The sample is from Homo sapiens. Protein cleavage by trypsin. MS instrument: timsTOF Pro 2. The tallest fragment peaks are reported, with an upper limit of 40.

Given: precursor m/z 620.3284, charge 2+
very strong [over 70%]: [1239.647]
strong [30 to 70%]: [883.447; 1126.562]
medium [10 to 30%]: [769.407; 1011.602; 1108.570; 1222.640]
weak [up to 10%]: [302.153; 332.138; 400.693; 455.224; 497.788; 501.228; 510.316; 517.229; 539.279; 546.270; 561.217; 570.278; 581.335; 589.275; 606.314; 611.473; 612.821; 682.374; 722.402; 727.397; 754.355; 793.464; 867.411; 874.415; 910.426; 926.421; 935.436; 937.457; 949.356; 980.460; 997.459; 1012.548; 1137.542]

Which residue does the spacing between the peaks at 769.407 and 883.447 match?
Measured gap 114.040 versus residue mass 114.043: a match to asparagine (N).

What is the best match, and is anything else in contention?
IDKNSTASYLK [0.99]

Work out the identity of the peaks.
400.693: b8-NH3^2, 581.335: y5, 682.374: y6, 769.407: y7, 883.447: y8, 980.460: b9, 1108.570: y10-H2O, 1126.562: y10, 1239.647: parent

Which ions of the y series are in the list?
y5, y6, y7, y8 and y10.